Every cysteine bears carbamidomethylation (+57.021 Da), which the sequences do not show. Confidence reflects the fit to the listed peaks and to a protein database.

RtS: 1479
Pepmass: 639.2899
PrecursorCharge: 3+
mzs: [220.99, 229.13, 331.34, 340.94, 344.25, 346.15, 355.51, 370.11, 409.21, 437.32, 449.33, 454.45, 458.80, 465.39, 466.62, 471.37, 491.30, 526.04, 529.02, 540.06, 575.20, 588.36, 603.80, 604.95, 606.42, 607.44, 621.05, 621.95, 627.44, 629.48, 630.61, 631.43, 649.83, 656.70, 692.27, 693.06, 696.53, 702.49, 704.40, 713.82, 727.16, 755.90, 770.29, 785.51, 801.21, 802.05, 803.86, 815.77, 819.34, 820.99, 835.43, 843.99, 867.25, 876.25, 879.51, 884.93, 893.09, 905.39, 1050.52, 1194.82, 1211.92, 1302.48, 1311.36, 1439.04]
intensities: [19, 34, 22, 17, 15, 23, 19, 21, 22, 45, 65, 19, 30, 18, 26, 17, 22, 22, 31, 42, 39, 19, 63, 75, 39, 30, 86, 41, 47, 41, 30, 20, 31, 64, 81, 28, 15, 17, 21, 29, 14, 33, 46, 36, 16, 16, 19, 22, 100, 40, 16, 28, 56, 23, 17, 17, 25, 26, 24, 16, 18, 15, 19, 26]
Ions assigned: [(346.15, "y3+"), (704.40, "y6+"), (819.34, "y7+"), (815.77, "y15++"), (229.13, "b2+"), (529.02, "b6+"), (692.27, "b7+"), (1311.36, "b13+"), (656.70, "b13++"), (713.82, "y13-H2O++"), (835.43, "y16-H2O++"), (458.80, "b10-H2O++"), (876.25, "b17-H2O++")]
Best candidate: IDGADGYANGYDVQMAQK
Probability: 99%
Modifications: none
Formula: C81H122N22O30S
Theoretical neutral mass: 1914.8418 Da
Bonds covered: 8 of 17
From protein: Amino acid ABC transporter substrate-binding protein (PAAT family) (C8U37_101212, A0A2T5IRC8)
Protein positions: 67-84
Stretches of unproven order: I1-D2, A4-G6, A8-Y11, Q14-M15, A16-K18

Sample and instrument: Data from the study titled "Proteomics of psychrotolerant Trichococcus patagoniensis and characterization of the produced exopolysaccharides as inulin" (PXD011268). The material is from Trichococcus patagoniensis. Recorded for this sample: strain: DSM 18806T; material: cells; treatment: growth at 30 °C; extract: French press lysate, in-gel tryptic digest; fraction: gel slice c. Digestion protease: trypsin. Measured on LTQ Orbitrap (CID). The fragment scans are low resolution (about ±0.5 m/z).